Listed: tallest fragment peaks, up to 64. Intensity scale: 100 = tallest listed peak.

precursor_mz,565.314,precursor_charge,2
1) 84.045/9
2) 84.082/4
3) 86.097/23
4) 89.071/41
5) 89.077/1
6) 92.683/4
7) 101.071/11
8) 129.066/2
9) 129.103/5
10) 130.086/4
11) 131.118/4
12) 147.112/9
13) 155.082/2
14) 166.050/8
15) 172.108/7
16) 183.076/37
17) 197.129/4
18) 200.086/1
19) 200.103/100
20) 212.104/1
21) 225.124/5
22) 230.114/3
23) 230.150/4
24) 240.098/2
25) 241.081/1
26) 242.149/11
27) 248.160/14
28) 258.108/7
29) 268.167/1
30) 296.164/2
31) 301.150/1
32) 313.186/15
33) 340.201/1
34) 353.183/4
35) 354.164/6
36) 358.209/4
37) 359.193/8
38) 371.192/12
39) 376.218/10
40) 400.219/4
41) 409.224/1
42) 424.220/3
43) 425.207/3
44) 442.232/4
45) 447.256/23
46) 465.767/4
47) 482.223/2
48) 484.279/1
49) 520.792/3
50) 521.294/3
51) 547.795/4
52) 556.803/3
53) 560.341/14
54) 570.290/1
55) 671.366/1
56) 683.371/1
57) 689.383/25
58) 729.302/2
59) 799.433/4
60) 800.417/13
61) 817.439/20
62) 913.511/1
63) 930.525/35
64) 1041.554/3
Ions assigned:
y_1 +K 147.112
y_2 +T 248.160
y_3 +Q 376.218
y_4 +A 447.256
y_5 +I 560.341
y_6 +E 689.383
y_7 +Q 817.439
y_7 2+ 409.224
y_8 +L 930.525
y_8 2+ 465.767
b_2 +AQ 200.103
b_3 +L 313.186
b_5 +QE 570.290
b_6 +I 683.371
y_1-H2O 129.103
y_1-NH3 130.086
y_2-H2O 230.150
y_3-H2O 358.209
y_3-NH3 359.193
y_6-H2O 671.366
y_7-H2O 799.433
y_7-NH3 800.417
y_7-H2O 2+ 400.219
y_9-NH3 1041.554
y_9-H2O 2+ 520.792
b_2-NH3 183.076
b_3-NH3 296.164
b_4-NH3 424.220
a_2 172.108
p-NH3 2+ 556.803
internal QT-H2O 212.104
internal QT 230.114
internal QE-H2O 240.098
internal QL 242.149
internal QE 258.108
internal AQT 301.150
internal LQE-H2O 353.183
internal LQE 371.192
internal QEIA 442.232
internal LQEI 484.279
immonium E-H2O 84.045
immonium K-NH3 84.082
immonium L/I 86.097
immonium Q 101.071
y_9-H2O 2+ iso1 521.294
Best hit: AQLQEIAQTK
Match probability: 99%
Runners-up: none
Modifications: none; Molecular formula: C48H84N14O17; Calculated mass: 1128.6139 Da; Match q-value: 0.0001; Neutral mass: 1128.613 Da

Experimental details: Sample details: method: data-dependent acquisition. The protease here was trypsin. The fragmentation method was HCD.